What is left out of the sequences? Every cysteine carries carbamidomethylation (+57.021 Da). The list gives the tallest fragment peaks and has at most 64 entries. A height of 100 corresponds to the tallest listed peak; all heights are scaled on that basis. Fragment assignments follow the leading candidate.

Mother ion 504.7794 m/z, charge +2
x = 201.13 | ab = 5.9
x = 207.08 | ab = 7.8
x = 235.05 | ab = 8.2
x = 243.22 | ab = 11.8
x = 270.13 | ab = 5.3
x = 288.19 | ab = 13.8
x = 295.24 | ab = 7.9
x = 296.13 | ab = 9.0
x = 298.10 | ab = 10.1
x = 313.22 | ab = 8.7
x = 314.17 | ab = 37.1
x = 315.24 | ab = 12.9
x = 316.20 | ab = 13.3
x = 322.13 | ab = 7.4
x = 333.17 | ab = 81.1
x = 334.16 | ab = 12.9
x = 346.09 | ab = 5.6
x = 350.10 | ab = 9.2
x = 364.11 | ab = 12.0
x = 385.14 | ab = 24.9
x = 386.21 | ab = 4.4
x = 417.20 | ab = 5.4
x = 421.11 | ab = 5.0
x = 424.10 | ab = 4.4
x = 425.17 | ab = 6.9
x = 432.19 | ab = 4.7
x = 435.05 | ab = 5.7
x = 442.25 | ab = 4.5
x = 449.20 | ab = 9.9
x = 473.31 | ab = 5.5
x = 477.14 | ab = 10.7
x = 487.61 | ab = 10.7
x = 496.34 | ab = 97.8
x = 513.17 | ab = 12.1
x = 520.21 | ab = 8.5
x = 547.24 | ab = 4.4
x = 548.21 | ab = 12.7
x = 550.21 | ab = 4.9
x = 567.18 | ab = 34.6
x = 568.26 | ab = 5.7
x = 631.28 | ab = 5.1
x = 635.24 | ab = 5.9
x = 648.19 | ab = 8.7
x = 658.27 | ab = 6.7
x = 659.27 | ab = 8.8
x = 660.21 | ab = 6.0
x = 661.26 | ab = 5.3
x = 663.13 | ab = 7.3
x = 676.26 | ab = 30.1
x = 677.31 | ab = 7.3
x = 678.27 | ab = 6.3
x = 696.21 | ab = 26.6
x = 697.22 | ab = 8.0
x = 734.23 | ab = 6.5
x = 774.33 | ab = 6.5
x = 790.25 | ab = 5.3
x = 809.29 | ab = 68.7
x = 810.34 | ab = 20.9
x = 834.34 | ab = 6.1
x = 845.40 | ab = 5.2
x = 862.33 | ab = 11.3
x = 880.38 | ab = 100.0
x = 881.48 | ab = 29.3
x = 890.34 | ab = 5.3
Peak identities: 880.38 [y7]; 333.17 [y2]; 809.29 [y6]; 567.18 [y4]; 676.26 [b6]; 881.48 [y7 iso1]; 696.21 [y5]; 810.34 [y6 iso1]; 513.17 [b5]; 862.33 [b7]; 296.13 [b3-NH3]; 659.27 [b6-NH3]; 313.22 [b3]; 697.22 [y5 iso1]; 295.24 [b3-H2O]; 677.31 [b6 iso1]; 425.17 [b4-NH3]; 658.27 [b6-H2O]; 834.34 [a7]; 568.26 [y4 iso1]; 845.40 [b7-NH3]; 550.21 [y4-NH3]; 442.25 [b4]; 424.10 [b4-H2O]
What it could be:
  KALEAYWK, high, 99%
Molecular formula: C49H73N11O12 | Precursor mass error: +0.2 ppm | Explained intensity: 53% | Bonds covered: 7 of 7 | Source protein: 5-methyltetrahydropteroyltriglutamate--homocysteine methyltransferase (metE, P80877) | Location: 22-29 | Order taken from the database: none

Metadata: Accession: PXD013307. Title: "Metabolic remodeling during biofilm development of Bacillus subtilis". The biological source of the sample is Bacillus subtilis subsp. subtilis NCIB 3610 = ATCC 6051 = DSM 10. Sample details: strain: NCIB 3610; material: pellicle biofilm cells; time: 28 h. The peptides result from digestion with trypsin. Fragment ions were generated by HCD. Fragments were measured at unit resolution, so match them within 0.5 m/z.